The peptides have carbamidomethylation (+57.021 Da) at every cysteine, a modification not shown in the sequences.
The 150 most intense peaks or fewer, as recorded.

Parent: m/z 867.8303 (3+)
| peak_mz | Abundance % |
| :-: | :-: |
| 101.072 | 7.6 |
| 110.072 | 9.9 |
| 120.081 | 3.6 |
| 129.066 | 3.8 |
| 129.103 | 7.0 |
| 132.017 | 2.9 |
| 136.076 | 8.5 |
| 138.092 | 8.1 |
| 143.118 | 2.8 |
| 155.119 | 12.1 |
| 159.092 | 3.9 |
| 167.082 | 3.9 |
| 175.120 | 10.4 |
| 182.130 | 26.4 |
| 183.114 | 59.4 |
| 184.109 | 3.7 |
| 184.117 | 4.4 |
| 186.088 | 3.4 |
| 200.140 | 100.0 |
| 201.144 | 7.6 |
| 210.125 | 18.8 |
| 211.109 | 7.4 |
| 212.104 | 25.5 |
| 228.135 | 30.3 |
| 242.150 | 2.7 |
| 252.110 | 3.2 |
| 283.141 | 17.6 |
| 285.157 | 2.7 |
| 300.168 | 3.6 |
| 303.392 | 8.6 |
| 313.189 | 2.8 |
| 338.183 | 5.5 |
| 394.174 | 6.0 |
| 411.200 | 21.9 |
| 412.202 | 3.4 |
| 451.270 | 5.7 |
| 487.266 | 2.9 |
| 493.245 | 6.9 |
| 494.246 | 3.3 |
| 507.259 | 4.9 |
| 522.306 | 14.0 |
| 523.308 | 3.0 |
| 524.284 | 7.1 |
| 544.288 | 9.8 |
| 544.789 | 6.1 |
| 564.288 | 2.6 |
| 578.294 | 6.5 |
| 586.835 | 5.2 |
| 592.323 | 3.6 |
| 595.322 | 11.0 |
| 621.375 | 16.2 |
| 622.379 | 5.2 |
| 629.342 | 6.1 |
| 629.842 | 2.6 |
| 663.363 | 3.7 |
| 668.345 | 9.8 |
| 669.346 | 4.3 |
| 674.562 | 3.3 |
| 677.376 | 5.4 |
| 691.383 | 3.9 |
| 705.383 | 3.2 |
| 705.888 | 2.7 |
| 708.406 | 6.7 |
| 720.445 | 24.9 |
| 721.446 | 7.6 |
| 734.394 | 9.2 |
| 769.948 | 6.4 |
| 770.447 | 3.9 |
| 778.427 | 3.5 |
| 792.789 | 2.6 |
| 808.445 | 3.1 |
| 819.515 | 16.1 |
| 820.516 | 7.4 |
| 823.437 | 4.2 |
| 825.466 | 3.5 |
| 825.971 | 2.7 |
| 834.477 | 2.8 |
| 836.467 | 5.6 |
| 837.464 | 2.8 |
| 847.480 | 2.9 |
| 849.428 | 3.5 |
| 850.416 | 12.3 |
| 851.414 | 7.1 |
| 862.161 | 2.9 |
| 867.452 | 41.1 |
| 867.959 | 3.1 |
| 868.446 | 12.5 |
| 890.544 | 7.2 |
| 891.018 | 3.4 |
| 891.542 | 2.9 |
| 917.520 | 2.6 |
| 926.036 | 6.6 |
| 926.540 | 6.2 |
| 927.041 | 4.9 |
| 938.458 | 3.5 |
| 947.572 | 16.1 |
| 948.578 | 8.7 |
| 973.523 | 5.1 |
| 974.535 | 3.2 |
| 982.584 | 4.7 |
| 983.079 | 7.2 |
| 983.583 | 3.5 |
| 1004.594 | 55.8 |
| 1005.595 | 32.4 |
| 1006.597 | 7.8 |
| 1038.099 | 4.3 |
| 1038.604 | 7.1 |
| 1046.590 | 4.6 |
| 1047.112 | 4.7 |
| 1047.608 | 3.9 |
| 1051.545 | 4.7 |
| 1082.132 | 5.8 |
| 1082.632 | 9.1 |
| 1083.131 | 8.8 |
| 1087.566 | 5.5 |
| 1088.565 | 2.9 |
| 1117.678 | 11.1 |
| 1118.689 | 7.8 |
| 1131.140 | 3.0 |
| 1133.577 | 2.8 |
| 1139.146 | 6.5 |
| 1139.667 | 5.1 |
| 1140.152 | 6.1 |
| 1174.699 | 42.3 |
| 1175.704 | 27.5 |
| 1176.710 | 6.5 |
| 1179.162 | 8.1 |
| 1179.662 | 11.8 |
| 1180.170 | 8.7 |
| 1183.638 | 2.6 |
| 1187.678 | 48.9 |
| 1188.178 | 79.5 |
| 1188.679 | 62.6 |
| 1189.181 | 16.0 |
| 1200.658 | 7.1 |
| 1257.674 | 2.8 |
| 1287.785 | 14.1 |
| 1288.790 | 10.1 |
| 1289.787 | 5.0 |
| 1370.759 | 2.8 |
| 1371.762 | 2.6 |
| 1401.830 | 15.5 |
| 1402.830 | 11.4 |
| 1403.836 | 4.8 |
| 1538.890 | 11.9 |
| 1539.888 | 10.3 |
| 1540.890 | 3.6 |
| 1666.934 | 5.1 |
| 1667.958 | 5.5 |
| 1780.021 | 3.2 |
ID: QVPNAQLALQHNLGLGGAVVVALYR (confident, 98%)
Modified residues: none | Molecular formula: C117H193N35O32 | Error: +5.4 ppm | Bond coverage: 22 of 24 | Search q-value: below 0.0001 | Precursor neutral mass: 2600.469 Da | Stretches of unproven order: Q1-V2, A5-Q6
Explained peaks: 101.072 -> a1 | 110.072 -> immonium H | 129.066 -> internal GA | 136.076 -> immonium Y | 175.120 -> y1 | 184.109 -> internal PN-CO | 186.088 -> internal NA | 200.140 -> a2 | 201.144 -> a2 13C | 210.125 -> b2-H2O | 211.109 -> b2-NH3 | 212.104 -> internal PN | 228.135 -> b2 | 242.150 -> internal QL | 252.110 -> internal HN | 283.141 -> internal PNA | 285.157 -> internal NLG | 313.189 -> internal AQL | 338.183 -> y2 | 411.200 -> internal PNAQ | 412.202 -> internal PNAQ 13C | 451.270 -> y3 | 493.245 -> b5-NH3 | 494.246 -> b5-NH3 13C | 522.306 -> y4 | 523.308 -> y4 13C | 524.284 -> internal PNAQL | 592.323 -> b11-NH3++ | 595.322 -> internal PNAQLA | 621.375 -> y5 | 622.379 -> y5 13C | 705.383 -> b13-H2O++ | 705.888 -> b13-H2O++ 13C | 720.445 -> y6 | 721.446 -> y6 13C | 734.394 -> b7-NH3 | 769.948 -> y15++ | 770.447 -> y15++ 13C | 819.515 -> y7 | 820.516 -> y7 13C | 825.466 -> y16-NH3++ | 825.971 -> y16-NH3++ 13C | 862.161 -> precursor-NH3+++ | 890.544 -> y8 | 891.542 -> y8 13C | 917.520 -> b9-H2O | 926.036 -> y18++ | 926.540 -> y18++ 13C | 927.041 -> y18++ 13C2 | 947.572 -> y9 | 948.578 -> y9 13C | 982.584 -> y19++ | 983.079 -> y19++ 13C | 983.583 -> y19++ 13C2 | 1004.594 -> y10 | 1005.595 -> y10 13C | 1006.597 -> y10 13C2 | 1038.099 -> y20-NH3++ | 1038.604 -> y20-NH3++ 13C | 1082.132 -> y21++ | 1082.632 -> y21++ 13C | 1083.131 -> y21++ 13C2 | 1117.678 -> y11 | 1118.689 -> y11 13C | 1139.146 -> y22++ | 1174.699 -> y12 | 1175.704 -> y12 13C | 1176.710 -> y12 13C2 | 1179.162 -> y23-NH3++ | 1179.662 -> y23-NH3++ 13C | 1180.170 -> y23-NH3++ 13C2 | 1183.638 -> b11-NH3 | 1187.678 -> y23++ | 1188.178 -> y23++ 13C | 1188.679 -> y23++ 13C2 | 1189.181 -> y23++ 13C3 | 1200.658 -> b11 | 1287.785 -> y13 | 1288.790 -> y13 13C | 1289.787 -> y13 13C2 | 1401.830 -> y14 | 1402.830 -> y14 13C | 1403.836 -> y14 13C2 | 1538.890 -> y15 | 1539.888 -> y15 13C | 1540.890 -> y15 13C2 | 1666.934 -> y16 | 1780.021 -> y17

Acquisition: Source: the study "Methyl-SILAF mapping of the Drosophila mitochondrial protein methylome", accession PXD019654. The origin of the sample is Drosophila melanogaster. Cleavage enzyme: trypsin. Ions fragmented via HCD.